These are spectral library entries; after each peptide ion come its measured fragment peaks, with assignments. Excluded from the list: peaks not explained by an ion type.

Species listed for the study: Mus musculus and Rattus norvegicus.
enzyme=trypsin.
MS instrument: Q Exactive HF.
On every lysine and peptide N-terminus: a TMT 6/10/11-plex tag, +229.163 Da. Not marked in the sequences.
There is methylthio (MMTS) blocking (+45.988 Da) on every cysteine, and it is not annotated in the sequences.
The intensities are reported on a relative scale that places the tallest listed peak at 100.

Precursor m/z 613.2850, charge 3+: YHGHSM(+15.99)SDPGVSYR
110.07 → 88 <imm H>
136.08 → 9 <imm Y>
155.08 → 21 <internal PG>
167.09 → 6 <internal HG-CO>
175.12 → 13 <y1+>
195.09 → 11 <internal HG>
230.17 → 49 <tag ion>
339.68 → 7 <y6++>
362.69 → 13 <b4++>
365.24 → 13 <a1+>
393.23 → 29 <b1+>
406.20 → 21 <b5++>
530.29 → 23 <b2+>
587.31 → 23 <b3+>
591.95 → 11 <p-CH4SO+++>
678.35 → 100 <y6+>
1050.48 → 12 <y10-CH4SO+>
Estimated probability: 99%

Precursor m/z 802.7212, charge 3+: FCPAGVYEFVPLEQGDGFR
112.09 → 2 <imm R-NH3>
120.08 → 62 <imm F>
136.07 → 85 <imm Y>
158.09 → 8 <y1-NH3+>
175.12 → 16 <y1+>
183.15 → 24 <internal PL-CO>
211.14 → 12 <internal PL>
226.12 → 3 <internal PAG>
230.17 → 35 <tag ion>
249.12 → 4 <internal EF-CO>
265.12 → 8 <internal YE-CO>
277.12 → 2 <internal EF>
293.11 → 29 <internal YE>
340.18 → 7 <internal PLE>
349.24 → 14 <a1+>
362.18 → 2 <y3-NH3+>
377.24 → 26 <b1+>
379.21 → 39 <y3+>
440.18 → 4 <internal YEF>
468.24 → 3 <internal PLEQ>
498.24 → 9 <a2+>
509.75 → 16 <y9++>
526.23 → 38 <b2+>
551.25 → 6 <y5+>
623.28 → 4 <b3+>
662.28 → 3 <y6-NH3+>
666.33 → 9 <a4+>
679.31 → 11 <y6+>
694.32 → 21 <b4+>
723.35 → 6 <a5+>
751.34 → 73 <b5+>
808.35 → 12 <y7+>
822.41 → 18 <a6+>
850.41 → 79 <b6+>
921.44 → 7 <y8+>
1001.47 → 3 <y9-NH3+>
1013.47 → 10 <b7+>
1018.49 → 100 <y9+>
1117.56 → 10 <y10+>
1142.51 → 26 <b8+>
1264.63 → 6 <y11+>
1289.58 → 10 <b9+>
1388.65 → 4 <b10+>
Estimated probability: 90%

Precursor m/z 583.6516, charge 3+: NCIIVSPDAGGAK
157.10 → 8 <internal SP-CO>
167.08 → 3 <internal SP-H2O>
185.09 → 26 <internal SP>
187.07 → 4 <internal DA>
213.09 → 52 <internal PD>
230.17 → 96 <tag ion>
282.11 → 3 <internal SPD-H2O>
284.12 → 14 <internal PDA>
300.12 → 18 <internal SPD>
316.22 → 13 <a1+>
344.21 → 64 <b1+>
376.27 → 57 <y1+>
422.74 → 27 <y7++>
447.31 → 23 <y2+>
465.21 → 43 <a2+>
466.25 → 6 <y8++>
493.21 → 96 <b2+>
504.33 → 45 <y3+>
561.35 → 76 <y4+>
578.30 → 37 <a3+>
606.29 → 93 <b3+>
632.39 → 47 <y5+>
691.38 → 7 <a4+>
719.37 → 100 <b4+>
747.42 → 30 <y6+>
818.44 → 46 <b5+>
844.47 → 31 <y7+>
887.47 → 11 <b6-H2O+>
905.47 → 39 <b6+>
931.50 → 8 <y8+>
Estimated probability: 99%

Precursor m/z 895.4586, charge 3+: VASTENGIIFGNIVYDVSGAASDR
120.08 → 57 <imm F>
136.07 → 23 <imm Y>
145.06 → 4 <internal SG>
158.09 → 19 <y1-NH3+>
172.07 → 11 <internal NG>
175.12 → 43 <y1+>
187.11 → 6 <internal VS>
230.17 → 77 <tag ion>
273.12 → 6 <y2-NH3+>
285.15 → 18 <internal NGI>
301.24 → 18 <a1+>
319.14 → 11 <internal FGN>
329.24 → 28 <b1+>
400.27 → 34 <b2+>
432.22 → 19 <internal IFGN>
448.21 → 6 <y4+>
459.31 → 7 <a3+>
487.30 → 21 <b3+>
570.34 → 9 <b4-H2O+>
576.27 → 23 <y6+>
588.35 → 7 <b4+>
663.30 → 24 <y7+>
717.39 → 25 <b5+>
762.37 → 29 <y8+>
803.45 → 9 <a6+>
831.44 → 30 <b6+>
877.39 → 10 <y9+>
878.40 → 11 <y9+ M+1>
888.46 → 100 <b7+>
973.55 → 8 <a8+>
1001.54 → 70 <b8+>
1040.45 → 38 <y10+>
1114.62 → 39 <b9+>
1139.53 → 58 <y11+>
1570.75 → 21 <y15+>
Estimated probability: 99%